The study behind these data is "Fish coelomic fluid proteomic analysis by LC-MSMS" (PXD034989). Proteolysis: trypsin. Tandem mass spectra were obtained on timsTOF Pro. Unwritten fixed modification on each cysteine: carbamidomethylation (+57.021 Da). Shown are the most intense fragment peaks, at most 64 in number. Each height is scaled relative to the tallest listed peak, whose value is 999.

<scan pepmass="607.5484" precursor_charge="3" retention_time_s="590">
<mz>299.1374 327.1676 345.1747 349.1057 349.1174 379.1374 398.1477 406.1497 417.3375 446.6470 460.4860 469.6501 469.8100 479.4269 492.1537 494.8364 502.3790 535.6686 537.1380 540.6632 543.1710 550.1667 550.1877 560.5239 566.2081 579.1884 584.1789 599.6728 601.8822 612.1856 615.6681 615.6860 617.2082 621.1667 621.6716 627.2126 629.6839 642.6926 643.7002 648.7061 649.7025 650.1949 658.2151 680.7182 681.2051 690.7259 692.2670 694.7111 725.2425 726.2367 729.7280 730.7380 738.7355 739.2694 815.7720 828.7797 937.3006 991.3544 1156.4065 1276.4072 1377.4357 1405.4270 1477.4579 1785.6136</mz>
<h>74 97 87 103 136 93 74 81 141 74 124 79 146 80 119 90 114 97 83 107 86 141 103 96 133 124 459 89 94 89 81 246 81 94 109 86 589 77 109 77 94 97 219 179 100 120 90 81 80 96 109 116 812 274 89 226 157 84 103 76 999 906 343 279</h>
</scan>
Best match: CCHNGCGHDCFAPTQ 0.90
Mods: only the fixed ones
Error: -2.7 ppm
Bond coverage: 4 of 14
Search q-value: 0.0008
Order taken from the database: C1-H8, D9-C10, P13-Q15
Ion assignments:
327.1676 → y3-H2O
345.1747 → y3
492.1537 → b8++
540.6632 → b9-H2O++
621.1667 → b10-NH3++
621.6716 → b10-NH3++ iso1
629.6839 → b10++
694.7111 → b11-NH3++
729.7280 → b12-H2O++
738.7355 → b12++
828.7797 → b14-H2O++
1377.4357 → a11
1405.4270 → b11